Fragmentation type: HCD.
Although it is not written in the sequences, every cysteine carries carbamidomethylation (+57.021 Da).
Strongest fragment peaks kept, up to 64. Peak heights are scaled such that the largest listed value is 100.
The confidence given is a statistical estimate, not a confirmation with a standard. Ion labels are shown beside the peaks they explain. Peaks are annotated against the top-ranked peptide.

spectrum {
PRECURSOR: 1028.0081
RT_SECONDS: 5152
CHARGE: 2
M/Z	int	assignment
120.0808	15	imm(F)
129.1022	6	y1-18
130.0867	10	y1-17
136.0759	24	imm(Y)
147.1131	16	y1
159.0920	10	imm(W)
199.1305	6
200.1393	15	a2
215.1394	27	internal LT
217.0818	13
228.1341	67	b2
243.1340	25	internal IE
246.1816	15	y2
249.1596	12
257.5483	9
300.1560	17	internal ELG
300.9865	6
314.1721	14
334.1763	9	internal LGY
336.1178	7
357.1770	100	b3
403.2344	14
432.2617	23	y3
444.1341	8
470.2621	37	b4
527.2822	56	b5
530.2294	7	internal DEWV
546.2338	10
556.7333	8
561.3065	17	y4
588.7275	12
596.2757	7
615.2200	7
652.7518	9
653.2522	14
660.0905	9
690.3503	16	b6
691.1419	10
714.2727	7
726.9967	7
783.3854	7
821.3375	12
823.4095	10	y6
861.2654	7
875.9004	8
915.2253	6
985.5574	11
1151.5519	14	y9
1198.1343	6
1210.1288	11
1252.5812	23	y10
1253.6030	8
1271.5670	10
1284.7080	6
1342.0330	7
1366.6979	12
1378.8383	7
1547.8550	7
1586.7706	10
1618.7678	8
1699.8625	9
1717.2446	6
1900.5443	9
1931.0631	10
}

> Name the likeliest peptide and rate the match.
1) [Carbamyl]-AIELGYLTAEQFDEWVK (near certain)